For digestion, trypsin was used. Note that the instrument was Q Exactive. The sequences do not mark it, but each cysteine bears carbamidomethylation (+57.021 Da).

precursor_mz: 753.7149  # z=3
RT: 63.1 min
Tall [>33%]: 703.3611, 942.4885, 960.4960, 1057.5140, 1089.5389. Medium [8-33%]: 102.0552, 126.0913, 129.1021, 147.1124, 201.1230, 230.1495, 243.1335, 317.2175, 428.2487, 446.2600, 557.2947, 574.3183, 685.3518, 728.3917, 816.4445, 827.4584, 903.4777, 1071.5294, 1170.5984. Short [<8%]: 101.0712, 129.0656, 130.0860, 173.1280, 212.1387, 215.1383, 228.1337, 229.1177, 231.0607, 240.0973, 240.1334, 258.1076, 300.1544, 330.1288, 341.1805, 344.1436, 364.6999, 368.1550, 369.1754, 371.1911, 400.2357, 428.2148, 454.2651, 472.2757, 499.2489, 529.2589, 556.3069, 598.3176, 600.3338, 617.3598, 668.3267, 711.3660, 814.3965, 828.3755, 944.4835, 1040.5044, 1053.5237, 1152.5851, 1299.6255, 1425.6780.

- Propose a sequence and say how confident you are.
  TKLEQQVDDLEGSLEQEK(+42.01)K, probability 99%

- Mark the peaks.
  * 101.07 = immonium Q
* 102.06 = immonium E
* 126.09 = immonium K(ac)-NH3
* 129.10 = y1-H2O+
* 130.09 = y1-NH3+
* 147.11 = y1+
* 173.13 = int. SL-CO
* 201.12 = int. SL
* 212.14 = b2-H2O+
* 215.14 = int. LE-CO
* 228.13 = int. QV
* 229.12 = int. DL
* 230.15 = b2+
* 231.06 = int. DD
* 240.10 = int. EQ-H2O
* 243.13 = int. LE
* 258.11 = int. EQ
* 300.15 = int. EK(+42.01)
* 317.22 = y2+
* 330.13 = int. VDD
* 344.14 = int. DDL
* 364.70 = b6++
* 371.19 = int. LEQ
* 428.21 = int. QEK(+42.01)
* 428.25 = y3-H2O+
* 446.26 = y3+
* 454.27 = b4-H2O+
* 472.28 = b4+
* 499.25 = int. LEQQ
* 529.26 = b9++
* 556.31 = y4-H2O+
* 557.29 = y4-NH3+
* 574.32 = y4+
* 600.33 = b5+
* 685.35 = y5-H2O+
* 703.36 = y5+
* 711.37 = b6-NH3+
* 728.39 = b6+
* 816.44 = y6+
* 827.46 = b7+
* 903.48 = y7+
* 942.49 = b8+
* 960.50 = y8+
* 1057.51 = b9+
* 1071.53 = y9-H2O+
* 1089.54 = y9+
* 1152.59 = b10-H2O+
* 1170.60 = b10+
* 1425.68 = b13-H2O+

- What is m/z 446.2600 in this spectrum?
  The ion y3+ accounts for m/z 446.2600: the last 3 residues (EKK), charge 1+.

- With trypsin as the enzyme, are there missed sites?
  It contains 1, located after K2.

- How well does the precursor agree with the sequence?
  Against the calculated m/z of 753.7165, the error is -2.2 ppm.

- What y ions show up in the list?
  y1, y2, y3, y4, y5, y6, y7, y8 and y9.